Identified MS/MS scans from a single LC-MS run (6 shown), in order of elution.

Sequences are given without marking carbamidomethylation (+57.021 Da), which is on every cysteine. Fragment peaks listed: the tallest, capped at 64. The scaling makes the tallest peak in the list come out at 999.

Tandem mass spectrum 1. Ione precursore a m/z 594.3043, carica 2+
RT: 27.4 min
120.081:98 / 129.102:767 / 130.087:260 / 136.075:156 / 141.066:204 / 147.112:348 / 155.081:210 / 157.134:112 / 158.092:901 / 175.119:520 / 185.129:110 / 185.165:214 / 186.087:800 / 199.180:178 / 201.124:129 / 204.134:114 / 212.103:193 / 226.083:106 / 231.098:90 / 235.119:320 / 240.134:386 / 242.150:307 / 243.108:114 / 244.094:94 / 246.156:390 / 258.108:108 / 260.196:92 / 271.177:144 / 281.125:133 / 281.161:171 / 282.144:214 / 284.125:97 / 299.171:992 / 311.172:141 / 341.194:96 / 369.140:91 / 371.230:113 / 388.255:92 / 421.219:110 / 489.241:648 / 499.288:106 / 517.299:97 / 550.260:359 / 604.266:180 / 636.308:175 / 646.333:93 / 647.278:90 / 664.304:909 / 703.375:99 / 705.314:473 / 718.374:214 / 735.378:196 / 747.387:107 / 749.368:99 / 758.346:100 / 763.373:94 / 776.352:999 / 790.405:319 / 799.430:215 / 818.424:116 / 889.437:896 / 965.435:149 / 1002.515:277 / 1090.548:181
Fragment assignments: 776.352 y(7)+ | 299.171 b(3)+ | 158.092 a(2)+ | 889.437 y(8)+ | 186.087 b(2)+ | 489.241 y(4)+ | 175.119 y(1)+ | 705.314 y(6)+ | 246.156 y(2)+ | 1002.515 y(9)+ | 282.144 b(3)-NH3+ | 604.266 y(5)+ | 281.161 b(3)-H2O+ | 271.177 a(3)+ | 157.134 AL-CO internal | 185.129 AL internal | 226.083 NE-H2O internal | 758.346 y(7)-H2O+ | 244.094 NE internal
Potential peptides:
* NALLATDNEAR, 0.99
Modifications: none; Precursor neutral mass: 1186.594 Da
Another precursor seems to contribute: RYTENVSDATEEQIK, 3+, precursor 594.96. Ions: 147.112 y(1)+ | 260.196 y(2)+ | 388.255 y(3)+ | 421.219 b(3)+ | 517.299 y(4)+ | 550.260 b(4)+ | 664.304 b(5)+ | 747.387 y(6)+ | 763.373 b(6)+ | 818.424 y(7)+ | 965.435 b(8)+

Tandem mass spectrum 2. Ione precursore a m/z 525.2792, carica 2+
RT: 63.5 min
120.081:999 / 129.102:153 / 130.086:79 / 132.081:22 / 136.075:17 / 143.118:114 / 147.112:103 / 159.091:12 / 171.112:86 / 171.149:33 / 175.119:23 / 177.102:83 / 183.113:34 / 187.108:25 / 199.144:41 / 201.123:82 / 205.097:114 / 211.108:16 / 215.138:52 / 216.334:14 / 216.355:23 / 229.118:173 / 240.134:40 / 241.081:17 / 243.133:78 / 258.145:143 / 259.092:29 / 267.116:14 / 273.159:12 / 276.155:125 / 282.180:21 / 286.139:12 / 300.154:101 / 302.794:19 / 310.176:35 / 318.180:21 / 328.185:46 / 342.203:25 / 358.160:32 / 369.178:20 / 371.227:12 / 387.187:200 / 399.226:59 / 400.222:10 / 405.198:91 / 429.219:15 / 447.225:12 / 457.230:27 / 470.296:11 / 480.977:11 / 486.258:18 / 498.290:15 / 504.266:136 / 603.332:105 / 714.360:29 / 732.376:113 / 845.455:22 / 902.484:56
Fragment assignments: 120.081 imm. F | 387.187 y(3)-H2O+ | 229.118 EV internal | 129.102 y(1)-H2O+ | 258.145 y(2)-H2O+ | 504.266 y(4)+ | 276.155 y(2)+ | 205.097 b(2)+ | 143.118 GI-CO internal | 732.376 y(6)+ | 603.332 y(5)+ | 147.112 y(1)+ | 300.154 GIE internal | 405.198 y(3)+ | 171.112 GI internal | 177.102 a(2)+ | 201.123 EV-CO internal | 130.086 y(1)-NH3+ | 243.133 IE internal | 399.226 GIEV internal | 902.484 y(8)+ | 215.138 IE-CO internal | 328.185 EVV internal | 199.144 VV internal | 310.176 EVV-H2O internal | 171.149 VV-CO internal | 358.160 VEE internal | 259.092 EE internal | 714.360 y(6)-H2O+ | 457.230 EVVE internal | 342.203 IEV internal | 845.455 y(7)+ | 318.180 b(3)+ | 486.258 y(4)-H2O+ | 241.081 EE-H2O internal | 211.108 EV-H2O internal | 447.225 b(4)+
Potential peptides:
* FGIEVVEEK, 0.99
Modifications: none; Precursor neutral mass: 1048.544 Da

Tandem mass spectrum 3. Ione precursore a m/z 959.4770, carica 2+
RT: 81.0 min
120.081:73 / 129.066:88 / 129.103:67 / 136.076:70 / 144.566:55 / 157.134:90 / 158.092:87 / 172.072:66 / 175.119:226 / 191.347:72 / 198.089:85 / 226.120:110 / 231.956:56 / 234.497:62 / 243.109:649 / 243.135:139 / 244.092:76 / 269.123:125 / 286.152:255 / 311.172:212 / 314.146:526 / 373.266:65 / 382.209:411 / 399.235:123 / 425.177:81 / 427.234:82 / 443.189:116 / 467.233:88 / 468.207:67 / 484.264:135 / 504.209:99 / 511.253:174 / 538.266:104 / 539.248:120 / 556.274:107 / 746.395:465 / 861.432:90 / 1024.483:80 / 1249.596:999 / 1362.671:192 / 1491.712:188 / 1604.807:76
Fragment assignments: 1249.596 y(10)+ | 243.109 b(3)+ | 314.146 b(4)+ | 746.395 y(6)+ | 286.152 a(4)+ | 175.119 y(1)+ | 1362.671 y(11)+ | 1491.712 y(12)+ | 243.135 IE internal | 484.264 y(4)+ | 399.235 a(5)+ | 539.248 b(6)-NH3+ | 226.120 PQ internal | 556.274 b(6)+ | 538.266 b(6)-H2O+ | 504.209 PQYD internal | 861.432 y(7)+ | 129.066 b(2)+ | 467.233 y(4)-NH3+ | 158.092 y(1)-NH3+ | 427.234 b(5)+ | 1024.483 y(8)+ | 1604.807 y(13)+ | 136.076 imm. Y | 172.072 GN internal
Potential peptides:
* AGNAIELPQYDYVAHTR, 0.99
Modifications: none; Precursor neutral mass: 1916.939 Da

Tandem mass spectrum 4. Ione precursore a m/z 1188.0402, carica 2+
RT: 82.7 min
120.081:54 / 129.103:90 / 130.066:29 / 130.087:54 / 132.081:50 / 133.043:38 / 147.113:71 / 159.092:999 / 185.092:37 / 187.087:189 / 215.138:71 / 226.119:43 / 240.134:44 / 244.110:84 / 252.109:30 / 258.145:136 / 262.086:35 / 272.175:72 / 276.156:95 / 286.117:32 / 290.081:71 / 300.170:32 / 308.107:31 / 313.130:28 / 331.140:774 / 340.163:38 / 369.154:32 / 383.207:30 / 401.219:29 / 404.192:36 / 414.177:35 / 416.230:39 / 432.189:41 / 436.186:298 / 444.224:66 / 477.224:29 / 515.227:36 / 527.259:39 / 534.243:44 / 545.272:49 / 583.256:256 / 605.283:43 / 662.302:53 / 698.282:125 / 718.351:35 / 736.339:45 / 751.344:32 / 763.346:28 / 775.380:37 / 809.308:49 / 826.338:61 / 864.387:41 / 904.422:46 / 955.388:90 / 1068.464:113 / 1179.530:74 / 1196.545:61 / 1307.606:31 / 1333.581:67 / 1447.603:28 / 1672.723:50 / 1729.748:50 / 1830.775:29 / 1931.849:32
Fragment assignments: 159.092 imm. W | 331.140 b(3)+ | 436.186 y(3)+ | 583.256 y(4)+ | 258.145 y(2)-H2O+ | 698.282 y(5)+ | 1068.464 y(8)+ | 276.156 y(2)+ | 129.103 y(1)-H2O+ | 955.388 y(7)+ | 244.110 GW internal | 1179.530 parent-NH3++ | 272.175 WI-CO internal | 290.081 CE internal | 215.138 IT internal | 147.113 y(1)+ | 1333.581 y(10)+ | 444.224 b(4)+ | 1196.545 y(9)+ | 826.338 y(6)+ | 120.081 imm. F | 130.087 y(1)-NH3+ | 1672.723 y(13)+ | 1729.748 y(14)+ | 545.272 b(5)+ | 809.308 y(6)-NH3+ | 605.283 PQNHQ internal | 226.119 PQ internal | 527.259 b(5)-H2O+ | 416.230 a(4)+ | 133.043 imm. C(cam) | 340.163 PQN internal | 775.380 b(14)++ | 262.086 CE-CO internal | 1931.849 y(16)+ | 300.170 WI internal | 1307.606 b(12)+ | 308.107 FC internal | 252.109 NH internal | 383.207 WIT-H2O internal | 1830.775 y(15)+ | 401.219 WIT internal | 313.130 b(3)-H2O+ | 1447.603 y(11)+
Potential peptides:
* SGWITTGPQNHQLEQDFCEK, 0.99
Modifications: only the fixed ones; Precursor neutral mass: 2374.066 Da

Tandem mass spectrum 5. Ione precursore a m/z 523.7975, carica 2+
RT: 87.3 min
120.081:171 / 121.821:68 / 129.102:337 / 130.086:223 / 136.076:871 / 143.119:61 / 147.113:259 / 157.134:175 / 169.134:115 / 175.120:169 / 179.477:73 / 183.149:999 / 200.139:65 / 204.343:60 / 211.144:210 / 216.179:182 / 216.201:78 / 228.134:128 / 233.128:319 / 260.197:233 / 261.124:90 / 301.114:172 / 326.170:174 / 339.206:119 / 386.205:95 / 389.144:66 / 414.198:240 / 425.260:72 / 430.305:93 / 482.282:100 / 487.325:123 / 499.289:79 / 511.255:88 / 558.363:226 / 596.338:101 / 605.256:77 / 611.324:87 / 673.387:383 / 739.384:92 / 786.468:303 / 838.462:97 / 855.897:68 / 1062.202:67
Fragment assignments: 136.076 imm. Y | 673.387 y(7)+ | 129.102 y(1)-H2O+ | 233.128 a(2)+ | 786.468 y(8)+ | 147.113 y(1)+ | 260.197 y(2)+ | 558.363 y(6)+ | 130.086 y(1)-NH3+ | 326.170 PLD internal | 301.114 DAGG internal | 228.134 GGL internal | 487.325 y(5)+ | 430.305 y(4)+ | 261.124 b(2)+ | 511.255 PLDAGG internal
Potential peptides:
* YPLDAGGLLK, 0.99
Modifications: none; Precursor neutral mass: 1045.580 Da

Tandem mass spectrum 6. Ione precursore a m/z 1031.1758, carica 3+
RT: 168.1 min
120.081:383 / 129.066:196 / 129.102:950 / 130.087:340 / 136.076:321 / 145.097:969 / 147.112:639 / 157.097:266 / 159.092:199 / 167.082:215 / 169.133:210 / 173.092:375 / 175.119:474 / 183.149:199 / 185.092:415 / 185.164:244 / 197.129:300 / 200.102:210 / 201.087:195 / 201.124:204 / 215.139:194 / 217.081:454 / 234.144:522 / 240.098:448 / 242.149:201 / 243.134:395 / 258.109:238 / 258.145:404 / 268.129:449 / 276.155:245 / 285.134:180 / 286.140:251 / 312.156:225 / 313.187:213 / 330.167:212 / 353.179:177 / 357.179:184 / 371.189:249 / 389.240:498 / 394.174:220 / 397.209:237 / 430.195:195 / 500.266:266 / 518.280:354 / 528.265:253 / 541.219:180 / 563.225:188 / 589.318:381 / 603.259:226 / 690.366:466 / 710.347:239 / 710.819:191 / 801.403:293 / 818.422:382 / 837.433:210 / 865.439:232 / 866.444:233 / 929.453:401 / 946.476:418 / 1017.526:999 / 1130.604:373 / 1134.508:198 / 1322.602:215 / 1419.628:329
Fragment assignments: 1017.526 y(9)+ | 145.097 a(2)+ | 129.102 y(1)-H2O+ | 147.112 y(1)+ | 389.240 y(3)+ | 690.366 y(6)+ | 268.129 PST-H2O internal | 240.098 EQ-H2O internal | 946.476 y(8)+ | 185.092 PS internal | 258.145 y(2)-H2O+ | 929.453 y(8)-NH3+ | 243.134 LE internal | 120.081 imm. F | 818.422 y(7)+ | 589.318 y(5)+ | 173.092 b(2)+ | 1130.604 y(10)+ | 518.280 y(4)+ | 130.087 y(1)-NH3+ | 136.076 imm. Y | 197.129 TL-H2O internal | 801.403 b(8)+ | 500.266 y(4)-H2O+ | 157.097 PS-CO internal | 528.265 PSTLE internal | 286.140 PST internal | 276.155 y(2)+ | 258.109 EQ internal | 312.156 ETV-H2O internal | 167.082 PS-H2O internal | 313.187 QLA internal | 330.167 ETV internal | 200.102 AQ internal | 201.124 TV internal | 242.149 a(3)+ | 201.087 AE internal | 430.195 QTAE internal | 215.139 TL internal | 563.225 HFYD internal | 357.179 b(4)+ | 285.134 HF internal
Potential peptides:
* TAPSTLETVHFYDEIEQLAQQTAELEK, 0.99
Modifications: none; Precursor neutral mass: 3090.506 Da

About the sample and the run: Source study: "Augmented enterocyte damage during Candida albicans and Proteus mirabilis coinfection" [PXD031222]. Species listed for the study: Candida albicans and Proteus mirabilis HI4320. Recorded for this sample: strain: HI4320; medium: KBM cell culture medium; treatment: none (unconditioned medium); time: 5 h. The enzyme used for digestion was trypsin. Which instrument? Q Exactive HF.